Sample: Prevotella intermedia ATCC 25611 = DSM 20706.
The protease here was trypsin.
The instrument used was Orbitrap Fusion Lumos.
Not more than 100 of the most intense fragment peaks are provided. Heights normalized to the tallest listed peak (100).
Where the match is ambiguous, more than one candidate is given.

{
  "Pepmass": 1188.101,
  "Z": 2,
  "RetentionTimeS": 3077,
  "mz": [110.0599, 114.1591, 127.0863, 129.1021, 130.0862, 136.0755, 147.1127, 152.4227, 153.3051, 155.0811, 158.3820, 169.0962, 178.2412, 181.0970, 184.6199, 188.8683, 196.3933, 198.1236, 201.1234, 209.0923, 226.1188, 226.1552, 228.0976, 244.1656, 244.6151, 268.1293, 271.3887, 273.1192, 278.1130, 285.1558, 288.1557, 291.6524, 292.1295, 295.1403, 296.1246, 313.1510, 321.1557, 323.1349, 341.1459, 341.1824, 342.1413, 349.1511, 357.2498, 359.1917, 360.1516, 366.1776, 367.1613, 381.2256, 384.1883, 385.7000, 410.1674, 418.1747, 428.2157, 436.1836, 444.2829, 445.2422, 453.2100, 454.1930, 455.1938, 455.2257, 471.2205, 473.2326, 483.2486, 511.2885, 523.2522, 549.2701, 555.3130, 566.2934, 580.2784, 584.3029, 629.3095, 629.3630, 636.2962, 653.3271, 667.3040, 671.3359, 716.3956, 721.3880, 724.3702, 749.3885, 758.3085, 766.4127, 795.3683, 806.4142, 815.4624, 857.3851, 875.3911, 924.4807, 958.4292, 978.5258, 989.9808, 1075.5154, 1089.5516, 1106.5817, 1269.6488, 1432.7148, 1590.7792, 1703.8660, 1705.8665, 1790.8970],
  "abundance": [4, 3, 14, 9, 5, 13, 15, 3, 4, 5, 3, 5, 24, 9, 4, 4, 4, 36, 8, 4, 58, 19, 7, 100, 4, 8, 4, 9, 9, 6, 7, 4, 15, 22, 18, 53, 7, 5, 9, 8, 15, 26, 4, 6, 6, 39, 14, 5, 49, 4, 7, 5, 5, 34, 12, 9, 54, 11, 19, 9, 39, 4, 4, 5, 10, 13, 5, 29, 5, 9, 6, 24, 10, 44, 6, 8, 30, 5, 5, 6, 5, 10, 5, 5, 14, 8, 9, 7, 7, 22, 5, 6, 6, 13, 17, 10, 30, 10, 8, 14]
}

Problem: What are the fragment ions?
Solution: 129.1021 [y(1)-H2O], 130.0862 [y(1)-NH3], 136.0755 [imm. Y], 147.1127 [y(1)], 226.1552 [y(2)-H2O], 244.1656 [y(2)], 273.1192 [int SAN], 341.1459 [b(4)-NH3], 357.2498 [y(3)], 359.1917 [int SLGT], 360.1516 [int SGQS], 444.2829 [y(4)], 455.1938 [b(5)-NH3], 555.3130 [y(5)-NH3], 629.3630 [y(6)], 716.3956 [y(7)], 815.4624 [y(8)], 978.5258 [y(9)], 1089.5516 [y(10)-NH3], 1106.5817 [y(10)], 1269.6488 [y(11)], 1432.7148 [y(12)], 1590.7792 [y(14)], 1703.8660 [y(15)], 1790.8970 [y(16)]

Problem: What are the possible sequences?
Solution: QASANLSLGTYYQYVSGQSIPK
Confidence: 0.99

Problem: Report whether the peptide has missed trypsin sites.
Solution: None.